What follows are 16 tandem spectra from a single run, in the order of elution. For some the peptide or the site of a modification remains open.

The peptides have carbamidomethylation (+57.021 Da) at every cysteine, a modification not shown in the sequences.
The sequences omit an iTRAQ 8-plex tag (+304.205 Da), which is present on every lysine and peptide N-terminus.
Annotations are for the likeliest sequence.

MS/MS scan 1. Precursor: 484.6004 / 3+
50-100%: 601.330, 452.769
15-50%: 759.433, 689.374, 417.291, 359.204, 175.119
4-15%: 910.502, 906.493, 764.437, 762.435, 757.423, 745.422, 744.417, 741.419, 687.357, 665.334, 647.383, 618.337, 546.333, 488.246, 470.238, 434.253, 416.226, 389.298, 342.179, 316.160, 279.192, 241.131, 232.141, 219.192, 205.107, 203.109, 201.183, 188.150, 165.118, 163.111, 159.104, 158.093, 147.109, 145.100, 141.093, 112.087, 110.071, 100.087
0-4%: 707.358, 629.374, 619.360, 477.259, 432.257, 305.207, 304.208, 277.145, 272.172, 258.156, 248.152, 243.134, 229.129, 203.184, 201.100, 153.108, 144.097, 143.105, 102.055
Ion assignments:
ion	m/z
y1+	175.12
y3+	359.20
y4+	416.23
y5++	277.15
y7+	707.36
b1+	434.25
y1-NH3+	158.09
y3-NH3+	342.18
E immonium	102.06
H immonium	110.07
R-NH3 immonium	112.09
Match: EPTLGPHGPSR - 0.70
Neutral mass: 1450.779 Da

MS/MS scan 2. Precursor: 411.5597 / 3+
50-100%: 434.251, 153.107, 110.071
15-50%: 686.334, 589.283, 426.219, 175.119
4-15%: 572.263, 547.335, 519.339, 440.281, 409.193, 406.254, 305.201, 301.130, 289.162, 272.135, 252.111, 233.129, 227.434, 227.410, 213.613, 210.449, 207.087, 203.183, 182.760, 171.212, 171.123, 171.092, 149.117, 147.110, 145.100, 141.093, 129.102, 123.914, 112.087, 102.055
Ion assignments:
ion	m/z
y1+	175.12
y2+	289.16
y3+	426.22
y3++	213.61
y4+	589.28
y5+	686.33
b1+	434.25
b2+	547.34
y2-NH3+	272.14
y3-NH3+	409.19
a1+	406.25
a2+	519.34
int HN	252.11
int YH	301.13
E immonium	102.06
H immonium	110.07
R-NH3 immonium	112.09
Match: EIPYHNR - 0.95
Calculated mass: 1231.6616 Da; Intensity explained: 70%; Neutral mass: 1231.657 Da; Order not fixed by the main ion series: none

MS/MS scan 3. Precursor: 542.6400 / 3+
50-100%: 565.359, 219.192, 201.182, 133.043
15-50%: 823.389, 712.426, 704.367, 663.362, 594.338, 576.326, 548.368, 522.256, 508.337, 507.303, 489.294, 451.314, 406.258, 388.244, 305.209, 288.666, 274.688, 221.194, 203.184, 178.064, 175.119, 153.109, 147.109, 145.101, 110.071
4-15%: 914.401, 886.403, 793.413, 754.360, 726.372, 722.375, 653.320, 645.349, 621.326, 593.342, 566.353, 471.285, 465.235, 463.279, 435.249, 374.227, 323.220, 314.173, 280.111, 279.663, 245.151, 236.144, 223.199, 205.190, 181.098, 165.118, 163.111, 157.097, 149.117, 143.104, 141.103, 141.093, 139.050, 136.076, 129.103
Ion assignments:
ion	m/z
y1+	451.31
y2+	548.37
y2++	274.69
b1+	465.24
b2+	522.26
b3+	621.33
b4+	722.38
b5+	793.41
b4-H2O+	704.37
a3+	593.34
C(cam) immonium	133.04
whole tag	305.21
Match: CGVTAPTSPK - 0.85
Calculated mass: 1624.9068 Da; Intensity explained: 24%; Neutral mass: 1624.898 Da; Order not fixed by the main ion series: P6-S8

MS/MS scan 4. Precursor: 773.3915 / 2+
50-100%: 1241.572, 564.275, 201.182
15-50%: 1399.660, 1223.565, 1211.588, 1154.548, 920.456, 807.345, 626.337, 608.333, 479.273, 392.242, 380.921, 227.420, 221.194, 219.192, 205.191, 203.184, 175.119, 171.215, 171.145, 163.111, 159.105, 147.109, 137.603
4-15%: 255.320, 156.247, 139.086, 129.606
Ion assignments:
ion	m/z
y1+	175.12
y5+	564.28
y7+	807.35
y8+	920.46
y10+	1154.55
b1+	392.24
b2+	479.27
b3+	626.34
b3-H2O+	608.33
Match: SSFLQDSQSSR - 0.85
Calculated mass: 1544.7738 Da; Intensity explained: 36%; Neutral mass: 1544.768 Da; Order not fixed by the main ion series: Q5-D6, S7-S10

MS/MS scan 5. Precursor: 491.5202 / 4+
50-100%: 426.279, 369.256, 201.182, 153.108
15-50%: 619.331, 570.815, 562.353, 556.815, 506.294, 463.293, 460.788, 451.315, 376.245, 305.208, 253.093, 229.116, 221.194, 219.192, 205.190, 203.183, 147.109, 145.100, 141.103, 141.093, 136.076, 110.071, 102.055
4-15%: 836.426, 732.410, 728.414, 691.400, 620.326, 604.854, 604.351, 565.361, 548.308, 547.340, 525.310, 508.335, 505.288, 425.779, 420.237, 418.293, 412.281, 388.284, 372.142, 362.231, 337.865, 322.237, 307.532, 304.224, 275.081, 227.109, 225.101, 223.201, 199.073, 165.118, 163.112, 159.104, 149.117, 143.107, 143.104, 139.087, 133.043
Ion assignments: none made
Match: none found
Neutral mass: 1962.052 Da

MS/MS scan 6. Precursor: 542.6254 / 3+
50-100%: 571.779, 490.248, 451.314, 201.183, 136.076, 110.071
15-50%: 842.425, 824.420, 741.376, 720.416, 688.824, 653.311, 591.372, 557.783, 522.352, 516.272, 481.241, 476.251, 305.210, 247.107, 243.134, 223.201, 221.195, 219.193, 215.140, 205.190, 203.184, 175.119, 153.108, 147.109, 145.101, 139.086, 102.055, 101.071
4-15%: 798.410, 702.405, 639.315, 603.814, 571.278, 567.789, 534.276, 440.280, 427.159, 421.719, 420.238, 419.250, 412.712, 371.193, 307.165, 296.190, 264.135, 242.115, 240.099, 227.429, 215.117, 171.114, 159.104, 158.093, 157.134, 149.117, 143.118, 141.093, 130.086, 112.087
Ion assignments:
ion	m/z
y1+	175.12
y8++	490.25
y10++	603.81
b1+	420.24
b2+	534.28
b7++	567.79
y1-NH3+	158.09
y2-NH3+	215.12
y8-H2O++	481.24
b2-H2O+	516.27
E immonium	102.06
R-NH3 immonium	112.09
whole tag	305.21
Match: DNLSRDEFLGR - 0.35
Neutral mass: 1624.854 Da

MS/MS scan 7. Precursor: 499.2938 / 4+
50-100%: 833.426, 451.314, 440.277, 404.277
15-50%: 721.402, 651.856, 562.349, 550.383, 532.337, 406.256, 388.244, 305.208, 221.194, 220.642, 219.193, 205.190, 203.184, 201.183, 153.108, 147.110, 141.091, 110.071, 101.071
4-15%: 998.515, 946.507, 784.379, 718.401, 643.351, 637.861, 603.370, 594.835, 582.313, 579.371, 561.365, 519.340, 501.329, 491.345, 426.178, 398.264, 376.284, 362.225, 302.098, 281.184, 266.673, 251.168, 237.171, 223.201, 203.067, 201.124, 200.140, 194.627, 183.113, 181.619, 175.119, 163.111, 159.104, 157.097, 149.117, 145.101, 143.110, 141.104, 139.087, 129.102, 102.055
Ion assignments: none made
Match: none found
Neutral mass: 1993.146 Da

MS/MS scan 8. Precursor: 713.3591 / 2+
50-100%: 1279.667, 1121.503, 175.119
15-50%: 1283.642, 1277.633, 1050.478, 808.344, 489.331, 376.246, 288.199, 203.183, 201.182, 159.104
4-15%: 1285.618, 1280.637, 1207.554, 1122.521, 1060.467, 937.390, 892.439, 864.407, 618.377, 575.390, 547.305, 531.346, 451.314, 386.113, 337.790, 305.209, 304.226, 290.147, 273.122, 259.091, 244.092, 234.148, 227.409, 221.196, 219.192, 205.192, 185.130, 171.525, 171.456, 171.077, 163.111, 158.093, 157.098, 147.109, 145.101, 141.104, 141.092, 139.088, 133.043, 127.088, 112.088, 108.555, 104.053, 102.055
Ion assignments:
ion	m/z
y1+	175.12
y2+	290.15
y6+	808.34
y7+	937.39
y8+	1050.48
b1+	376.25
b2+	489.33
b3+	618.38
b5+	892.44
y1-NH3+	158.09
y2-NH3+	273.12
E immonium	102.06
M immonium	104.05
R-NH3 immonium	112.09
C(cam) immonium	133.04
Match: AIENCMLDR - 0.85
Calculated mass: 1424.7059 Da; Intensity explained: 35%; Neutral mass: 1424.704 Da; Order not fixed by the main ion series: N4-C5, M6-L7

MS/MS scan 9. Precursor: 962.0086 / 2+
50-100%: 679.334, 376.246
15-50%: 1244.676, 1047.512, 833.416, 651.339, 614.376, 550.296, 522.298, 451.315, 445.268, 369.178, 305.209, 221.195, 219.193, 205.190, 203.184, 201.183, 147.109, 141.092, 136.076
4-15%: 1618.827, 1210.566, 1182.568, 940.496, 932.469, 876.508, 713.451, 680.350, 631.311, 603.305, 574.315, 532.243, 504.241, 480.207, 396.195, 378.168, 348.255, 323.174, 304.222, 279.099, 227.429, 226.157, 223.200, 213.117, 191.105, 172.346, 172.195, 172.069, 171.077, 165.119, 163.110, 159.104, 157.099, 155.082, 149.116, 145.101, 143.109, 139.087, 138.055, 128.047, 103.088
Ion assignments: none made
Match: not identified
Neutral mass: 1922.003 Da

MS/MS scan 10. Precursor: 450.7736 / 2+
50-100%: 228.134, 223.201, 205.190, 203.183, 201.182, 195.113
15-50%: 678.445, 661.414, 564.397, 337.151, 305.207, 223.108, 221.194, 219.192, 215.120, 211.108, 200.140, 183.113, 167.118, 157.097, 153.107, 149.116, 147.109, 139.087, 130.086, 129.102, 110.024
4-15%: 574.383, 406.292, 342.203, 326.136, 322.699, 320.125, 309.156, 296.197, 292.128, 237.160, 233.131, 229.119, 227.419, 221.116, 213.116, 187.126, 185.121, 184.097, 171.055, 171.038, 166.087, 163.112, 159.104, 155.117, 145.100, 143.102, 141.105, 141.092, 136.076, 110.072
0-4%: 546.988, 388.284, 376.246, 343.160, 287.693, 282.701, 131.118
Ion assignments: none made
Match: no peptide assigned
Neutral mass: 899.533 Da

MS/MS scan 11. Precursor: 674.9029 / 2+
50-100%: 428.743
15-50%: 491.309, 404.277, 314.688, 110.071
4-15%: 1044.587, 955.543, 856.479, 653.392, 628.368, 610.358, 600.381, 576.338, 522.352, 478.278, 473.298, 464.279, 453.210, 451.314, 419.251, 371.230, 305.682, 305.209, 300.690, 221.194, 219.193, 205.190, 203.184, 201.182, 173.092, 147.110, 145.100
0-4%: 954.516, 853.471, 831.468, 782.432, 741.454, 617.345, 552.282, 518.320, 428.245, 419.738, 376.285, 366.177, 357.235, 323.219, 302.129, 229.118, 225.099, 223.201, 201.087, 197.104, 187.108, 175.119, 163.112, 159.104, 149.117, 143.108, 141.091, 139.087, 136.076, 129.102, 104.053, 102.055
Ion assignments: none made
Match: not identified
Neutral mass: 1347.791 Da

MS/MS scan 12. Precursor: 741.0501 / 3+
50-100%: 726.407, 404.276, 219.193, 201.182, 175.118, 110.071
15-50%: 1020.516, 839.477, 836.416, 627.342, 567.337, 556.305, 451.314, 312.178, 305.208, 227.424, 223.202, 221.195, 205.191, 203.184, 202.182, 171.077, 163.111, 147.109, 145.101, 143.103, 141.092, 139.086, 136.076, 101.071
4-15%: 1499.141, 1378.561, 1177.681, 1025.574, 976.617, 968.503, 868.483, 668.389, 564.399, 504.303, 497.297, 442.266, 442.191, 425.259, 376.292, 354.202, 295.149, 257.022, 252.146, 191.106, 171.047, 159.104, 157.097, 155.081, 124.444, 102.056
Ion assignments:
ion	m/z
y1+	175.12
y2+	312.18
y3+	425.26
y4+	556.31
y5+	627.34
y6+	726.41
y7+	839.48
b1+	404.28
b2+	567.34
b3+	668.39
b6+	968.50
y2-NH3+	295.15
a1+	376.29
Q immonium	101.07
E immonium	102.06
H immonium	110.07
Y immonium	136.08
Match: VYTGNENDGQIVAMIHR - 0.99
Calculated mass: 2220.1264 Da; Intensity explained: 41%; Neutral mass: 2220.128 Da; Order not fixed by the main ion series: G4-E6, N7-Q10

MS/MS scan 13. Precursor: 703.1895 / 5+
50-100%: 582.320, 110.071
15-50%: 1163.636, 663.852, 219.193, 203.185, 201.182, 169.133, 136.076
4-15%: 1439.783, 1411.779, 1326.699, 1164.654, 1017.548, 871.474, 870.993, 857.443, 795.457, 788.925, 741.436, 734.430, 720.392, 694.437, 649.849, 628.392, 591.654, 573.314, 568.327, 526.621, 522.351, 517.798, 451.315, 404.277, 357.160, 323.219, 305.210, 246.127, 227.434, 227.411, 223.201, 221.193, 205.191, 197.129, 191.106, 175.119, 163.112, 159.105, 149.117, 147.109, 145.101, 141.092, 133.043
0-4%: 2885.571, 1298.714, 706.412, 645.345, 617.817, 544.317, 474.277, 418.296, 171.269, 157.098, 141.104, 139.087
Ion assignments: none made
Match: not identified
Neutral mass: 3510.911 Da

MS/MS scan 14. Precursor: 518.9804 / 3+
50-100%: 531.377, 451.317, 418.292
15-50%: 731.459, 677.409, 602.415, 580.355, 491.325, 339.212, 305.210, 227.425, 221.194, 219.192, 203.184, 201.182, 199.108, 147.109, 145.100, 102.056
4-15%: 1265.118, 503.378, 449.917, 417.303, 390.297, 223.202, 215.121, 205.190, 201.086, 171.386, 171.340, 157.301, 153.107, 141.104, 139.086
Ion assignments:
ion	m/z
y1+	451.32
y2+	580.36
y3+	677.41
y3++	339.21
b1+	418.29
b2+	531.38
b3+	602.42
b4+	731.46
a1+	390.30
a2+	503.38
int AE	201.09
E immonium	102.06
whole tag	305.21
Match: LLAEFPEK - 0.98
Calculated mass: 1553.9279 Da; Intensity explained: 63%; Neutral mass: 1553.919 Da; Order not fixed by the main ion series: none

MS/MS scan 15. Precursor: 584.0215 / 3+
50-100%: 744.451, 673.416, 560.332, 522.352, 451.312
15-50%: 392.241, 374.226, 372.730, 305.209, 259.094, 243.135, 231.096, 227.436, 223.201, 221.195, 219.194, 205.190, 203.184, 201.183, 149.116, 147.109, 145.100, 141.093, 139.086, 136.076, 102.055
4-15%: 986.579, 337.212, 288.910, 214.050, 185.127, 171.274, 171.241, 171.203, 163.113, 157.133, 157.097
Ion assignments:
ion	m/z
y1+	451.31
y2+	522.35
b1+	392.24
b3+	560.33
b4+	673.42
b5+	744.45
b7+	986.58
y4-NH3++	374.23
int AL-CO	157.13
int AL	185.13
E immonium	102.06
whole tag	305.21
Match: SPALALEEIAK - 0.98
Calculated mass: 1749.0498 Da; Intensity explained: 52%; Neutral mass: 1749.043 Da; Order not fixed by the main ion series: P2-A3, L6-E7, E8-I9

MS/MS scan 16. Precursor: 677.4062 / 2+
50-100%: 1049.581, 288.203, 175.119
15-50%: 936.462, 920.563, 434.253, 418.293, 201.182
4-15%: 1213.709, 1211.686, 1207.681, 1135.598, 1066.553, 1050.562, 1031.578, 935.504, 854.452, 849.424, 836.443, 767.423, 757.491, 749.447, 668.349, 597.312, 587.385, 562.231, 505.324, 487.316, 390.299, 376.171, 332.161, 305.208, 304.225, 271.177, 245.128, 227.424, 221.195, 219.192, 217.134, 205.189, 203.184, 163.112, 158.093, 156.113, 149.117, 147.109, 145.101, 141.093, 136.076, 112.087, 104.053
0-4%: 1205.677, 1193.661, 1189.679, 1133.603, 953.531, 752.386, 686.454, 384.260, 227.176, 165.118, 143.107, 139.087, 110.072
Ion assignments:
ion	m/z
y1+	175.12
y2+	288.20
y7+	920.56
b1+	434.25
b4+	854.45
b5+	953.53
y1-NH3+	158.09
y2-NH3+	271.18
y3-NH3+	384.26
b4-H2O+	836.44
b6-NH3+	1049.58
int LI	227.18
R-NH3 immonium	112.09
Y immonium	136.08
Match: ETRYVLIR - 0.65
Neutral mass: 1352.798 Da
Likely interfering peptide: LSPFMADIR, charge 2, m/z 677.38; its peaks: b2+ 505.32, b4+ 749.45, y7+ 849.42, y8+ 936.46, b7+ 1066.55

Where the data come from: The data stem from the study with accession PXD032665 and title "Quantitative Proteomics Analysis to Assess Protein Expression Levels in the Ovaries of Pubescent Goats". The sample was sourced from Capra hircus. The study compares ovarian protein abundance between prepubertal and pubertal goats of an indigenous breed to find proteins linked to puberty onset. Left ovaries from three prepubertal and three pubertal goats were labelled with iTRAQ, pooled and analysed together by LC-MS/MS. Conditions of this sample: strain: Anhui white goat; material: ovary; itraq mix: prepubertal and pubertal ovaries. Enzymatic digestion was performed using trypsin. Tandem mass spectra were obtained on Q Exactive HF.